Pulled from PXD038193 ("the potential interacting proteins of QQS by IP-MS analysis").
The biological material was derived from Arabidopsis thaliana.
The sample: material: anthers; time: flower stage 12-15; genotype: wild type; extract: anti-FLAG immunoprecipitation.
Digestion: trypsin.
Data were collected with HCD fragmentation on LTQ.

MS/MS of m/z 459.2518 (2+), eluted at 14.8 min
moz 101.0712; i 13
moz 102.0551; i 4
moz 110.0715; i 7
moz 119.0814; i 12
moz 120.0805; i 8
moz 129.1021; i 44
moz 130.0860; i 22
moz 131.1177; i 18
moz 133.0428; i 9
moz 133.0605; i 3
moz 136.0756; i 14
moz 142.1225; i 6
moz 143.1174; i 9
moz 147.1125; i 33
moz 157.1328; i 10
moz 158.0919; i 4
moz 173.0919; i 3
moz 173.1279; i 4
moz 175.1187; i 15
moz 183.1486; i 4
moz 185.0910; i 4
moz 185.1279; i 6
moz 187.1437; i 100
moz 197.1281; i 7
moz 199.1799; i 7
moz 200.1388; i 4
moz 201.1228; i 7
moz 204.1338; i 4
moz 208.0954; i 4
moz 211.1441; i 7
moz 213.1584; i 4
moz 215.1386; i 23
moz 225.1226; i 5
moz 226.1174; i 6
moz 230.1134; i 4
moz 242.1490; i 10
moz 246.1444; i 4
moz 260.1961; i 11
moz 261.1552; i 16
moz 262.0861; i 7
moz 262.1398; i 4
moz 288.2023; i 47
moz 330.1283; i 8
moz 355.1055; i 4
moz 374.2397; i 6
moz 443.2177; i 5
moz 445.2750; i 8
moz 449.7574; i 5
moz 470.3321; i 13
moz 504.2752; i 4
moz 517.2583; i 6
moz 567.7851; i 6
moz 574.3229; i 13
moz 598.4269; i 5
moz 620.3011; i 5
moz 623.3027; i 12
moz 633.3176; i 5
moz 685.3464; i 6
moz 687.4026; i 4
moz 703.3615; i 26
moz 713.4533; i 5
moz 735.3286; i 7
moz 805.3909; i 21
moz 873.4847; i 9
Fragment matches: 102.06 [imm(E)] | 129.10 [y1-H2O] | 130.09 [y1-NH3] | 147.11 [y1] | 187.14 [a2] | 197.13 [b2-H2O] | 215.14 [b2] | 261.16 [y2] | 330.13 [int(EEA)] | 374.24 [y3] | 445.28 [y4] | 574.32 [y5] | 685.35 [y6-H2O] | 703.36 [y6]
Peptide matches:
1) TLEEALNK	confident
PTMs: none; Chemical formula: C39H68N10O15; Theoretical neutral mass: 916.4866 Da; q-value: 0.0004